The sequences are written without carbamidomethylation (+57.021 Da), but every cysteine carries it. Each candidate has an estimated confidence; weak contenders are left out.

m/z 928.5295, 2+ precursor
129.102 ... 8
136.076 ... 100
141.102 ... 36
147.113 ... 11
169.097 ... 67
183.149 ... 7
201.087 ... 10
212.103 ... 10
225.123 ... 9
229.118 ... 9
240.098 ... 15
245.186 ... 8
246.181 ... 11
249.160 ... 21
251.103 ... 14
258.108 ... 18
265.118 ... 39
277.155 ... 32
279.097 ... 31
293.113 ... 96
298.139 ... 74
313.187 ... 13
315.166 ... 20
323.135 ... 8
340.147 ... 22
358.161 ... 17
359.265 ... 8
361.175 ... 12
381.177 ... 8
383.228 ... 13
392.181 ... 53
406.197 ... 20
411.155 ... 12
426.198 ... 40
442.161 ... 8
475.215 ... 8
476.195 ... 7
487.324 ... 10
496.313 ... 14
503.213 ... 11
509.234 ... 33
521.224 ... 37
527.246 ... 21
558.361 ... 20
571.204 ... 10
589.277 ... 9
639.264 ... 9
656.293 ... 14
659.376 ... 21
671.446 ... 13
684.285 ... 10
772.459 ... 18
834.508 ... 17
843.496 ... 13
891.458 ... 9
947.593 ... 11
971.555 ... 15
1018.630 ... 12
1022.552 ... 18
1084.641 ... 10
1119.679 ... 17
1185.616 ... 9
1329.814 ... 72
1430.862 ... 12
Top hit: PAEQTPLTALYLAQLVK
Confidence in the match: firm, 99%
PTMs: none
Molecular formula: C86H142N20O25
Calculated monoisotopic mass: 1855.0455 Da
Precursor error: -0.6 ppm
Bond coverage: 14 of 16
Precursor neutral mass: 1855.044 Da
Residues whose order the peaks leave open: P1-A2, P6-L7
Peak labels: y1-H2O (129.102) | Y immonium (136.076) | a2 (141.102) | y1 (147.113) | b2 (169.097) | internal AE (201.087) | internal EQ-H2O (240.098) | y2 (246.181) | internal LY-CO (249.160) | internal EQ (258.108) | internal LY (277.155) | b3 (298.139) | internal LAQ (313.187) | y3 (359.265) | internal PLTA (383.228) | b4 (426.198) | y4 (487.324) | internal PLTAL (496.313) | b5-H2O (509.234) | b5 (527.246) | y5 (558.361) | internal PLTALY (659.376) | y6 (671.446) | y7 (834.508) | b9-H2O (891.458) | y8 (947.593) | y9 (1018.630) | b10 (1022.552) | y10 (1119.679) | b11 (1185.616) | y12 (1329.814) | y13 (1430.862)

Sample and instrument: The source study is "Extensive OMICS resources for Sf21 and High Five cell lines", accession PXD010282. Species in the dataset: Spodoptera frugiperda and Trichoplusia ni. Recorded for this sample: strain: Sf21; material: cells; extract: tryptic peptides, high pH reversed-phase prefractionated; method: MaxQuant Andromeda peak list, HCD FTMS. Digestion protease: trypsin. Note that fragments of known charge are reported as if singly charged.